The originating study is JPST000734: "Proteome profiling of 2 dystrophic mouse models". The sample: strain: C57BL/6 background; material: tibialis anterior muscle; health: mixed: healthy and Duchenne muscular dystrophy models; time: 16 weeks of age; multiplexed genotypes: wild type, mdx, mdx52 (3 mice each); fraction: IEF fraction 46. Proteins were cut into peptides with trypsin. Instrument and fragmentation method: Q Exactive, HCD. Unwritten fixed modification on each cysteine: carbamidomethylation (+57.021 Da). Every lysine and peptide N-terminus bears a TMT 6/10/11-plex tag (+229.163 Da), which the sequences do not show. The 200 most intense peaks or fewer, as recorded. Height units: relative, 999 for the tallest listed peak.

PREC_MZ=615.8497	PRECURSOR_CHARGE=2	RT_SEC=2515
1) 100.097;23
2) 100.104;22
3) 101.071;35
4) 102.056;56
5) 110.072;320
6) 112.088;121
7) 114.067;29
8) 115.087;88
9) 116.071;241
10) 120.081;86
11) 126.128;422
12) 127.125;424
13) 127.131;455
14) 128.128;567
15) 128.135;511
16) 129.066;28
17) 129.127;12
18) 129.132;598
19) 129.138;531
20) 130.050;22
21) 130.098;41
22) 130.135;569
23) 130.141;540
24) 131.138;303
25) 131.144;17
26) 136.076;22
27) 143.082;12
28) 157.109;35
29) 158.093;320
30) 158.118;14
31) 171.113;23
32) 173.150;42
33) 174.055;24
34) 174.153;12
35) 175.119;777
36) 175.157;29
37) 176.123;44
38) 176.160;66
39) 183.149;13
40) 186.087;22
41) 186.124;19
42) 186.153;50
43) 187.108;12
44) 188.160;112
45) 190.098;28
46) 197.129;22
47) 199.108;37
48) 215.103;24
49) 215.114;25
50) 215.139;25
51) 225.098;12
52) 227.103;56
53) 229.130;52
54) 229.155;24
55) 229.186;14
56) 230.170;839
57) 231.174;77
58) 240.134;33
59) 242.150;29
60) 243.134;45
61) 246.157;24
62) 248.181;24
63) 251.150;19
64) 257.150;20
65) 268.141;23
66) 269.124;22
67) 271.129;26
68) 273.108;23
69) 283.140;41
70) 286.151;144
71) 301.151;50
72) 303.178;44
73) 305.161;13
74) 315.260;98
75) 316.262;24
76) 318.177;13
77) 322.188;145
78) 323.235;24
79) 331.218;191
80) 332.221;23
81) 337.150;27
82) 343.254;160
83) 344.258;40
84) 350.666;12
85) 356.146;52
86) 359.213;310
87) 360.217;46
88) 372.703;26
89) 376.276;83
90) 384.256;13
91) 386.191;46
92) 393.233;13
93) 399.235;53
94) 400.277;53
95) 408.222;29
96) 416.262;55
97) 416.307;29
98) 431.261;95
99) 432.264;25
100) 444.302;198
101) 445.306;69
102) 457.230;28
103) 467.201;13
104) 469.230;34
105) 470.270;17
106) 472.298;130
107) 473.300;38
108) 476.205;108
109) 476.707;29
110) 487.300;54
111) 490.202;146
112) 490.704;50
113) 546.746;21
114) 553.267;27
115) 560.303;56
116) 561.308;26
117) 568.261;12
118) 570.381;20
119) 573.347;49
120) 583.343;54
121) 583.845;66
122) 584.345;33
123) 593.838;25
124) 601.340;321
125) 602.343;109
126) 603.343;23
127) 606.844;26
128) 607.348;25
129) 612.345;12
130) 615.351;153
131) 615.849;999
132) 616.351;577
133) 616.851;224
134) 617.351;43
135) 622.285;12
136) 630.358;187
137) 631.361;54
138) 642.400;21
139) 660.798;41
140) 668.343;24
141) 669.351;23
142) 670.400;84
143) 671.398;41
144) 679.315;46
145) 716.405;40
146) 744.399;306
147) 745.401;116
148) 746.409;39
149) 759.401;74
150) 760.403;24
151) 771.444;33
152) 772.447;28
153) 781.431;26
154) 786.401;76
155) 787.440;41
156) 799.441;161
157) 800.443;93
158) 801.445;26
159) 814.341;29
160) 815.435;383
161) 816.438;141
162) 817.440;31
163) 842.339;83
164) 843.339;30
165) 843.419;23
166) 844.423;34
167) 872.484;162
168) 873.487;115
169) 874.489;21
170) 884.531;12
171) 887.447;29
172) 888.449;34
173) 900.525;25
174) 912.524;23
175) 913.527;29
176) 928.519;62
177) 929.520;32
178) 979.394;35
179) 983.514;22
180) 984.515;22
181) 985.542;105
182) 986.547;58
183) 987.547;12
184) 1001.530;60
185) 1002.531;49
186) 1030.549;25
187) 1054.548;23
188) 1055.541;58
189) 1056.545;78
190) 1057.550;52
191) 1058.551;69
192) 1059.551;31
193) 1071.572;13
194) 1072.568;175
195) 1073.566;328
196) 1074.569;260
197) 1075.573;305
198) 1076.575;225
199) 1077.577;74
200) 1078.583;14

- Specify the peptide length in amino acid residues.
  It has 9 residues.

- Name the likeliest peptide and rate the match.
  ELEE[+14.0157]ALGAR [high]

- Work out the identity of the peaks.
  {"101.071": "int(GA-CO)", "102.056": "imm(E)", "112.088": "imm(R-NH3)", "126.128": "reporter ion", "127.125": "reporter ion", "127.131": "reporter ion", "128.128": "reporter ion", "128.135": "reporter ion", "129.066": "int(GA)", "129.127": "reporter ion", "129.132": "reporter ion", "129.138": "reporter ion", "130.135": "reporter ion", "130.141": "reporter ion", "131.138": "reporter ion", "131.144": "reporter ion", "157.109": "y1-H2O", "158.093": "y1-NH3", "171.113": "int(LG)", "175.119": "y1", "176.123": "y1 M+1", "187.108": "int(E[+14.0157]A-CO)", "215.103": "int(E[+14.0157]A)", "215.139": "int(LE-CO)", "229.130": "y2-NH3", "230.170": "whole tag", "231.174": "whole tag M+1", "242.150": "int(ALG)", "243.134": "int(LE)", "246.157": "y2", "273.108": "int(EE[+14.0157])", "286.151": "y3-NH3", "303.178": "y3", "331.218": "a1", "332.221": "a1 M+1", "359.213": "b1", "360.217": "b1 M+1", "386.191": "int(LEE[+14.0157])", "399.235": "y4-NH3", "416.262": "y4", "444.302": "a2", "445.306": "a2 M+1", "457.230": "int(LEE[+14.0157]A)", "470.270": "y5-NH3", "472.298": "b2", "473.300": "b2 M+1", "487.300": "y5", "573.347": "a3", "601.340": "b3", "602.343": "b3 M+1", "603.343": "b3 M+2", "606.844": "parent-H2O²⁺", "607.348": "parent-H2O²⁺ M+1", "612.345": "y6-H2O", "615.849": "parent²⁺", "616.351": "parent²⁺ M+1", "616.851": "parent²⁺ M+2", "617.351": "parent²⁺ M+3", "630.358": "y6", "631.361": "y6 M+1", "716.405": "a4", "744.399": "b4", "745.401": "b4 M+1", "746.409": "b4 M+2", "759.401": "y7", "760.403": "y7 M+1", "787.440": "a5", "815.435": "b5", "816.438": "b5 M+1", "817.440": "b5 M+2", "872.484": "y8", "873.487": "y8 M+1", "874.489": "y8 M+2", "900.525": "a6", "928.519": "b6", "929.520": "b6 M+1", "985.542": "b7", "986.547": "b7 M+1", "987.547": "b7 M+2"}

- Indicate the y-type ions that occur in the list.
  y1, y2, y3, y4, y5, y6, y7 and y8.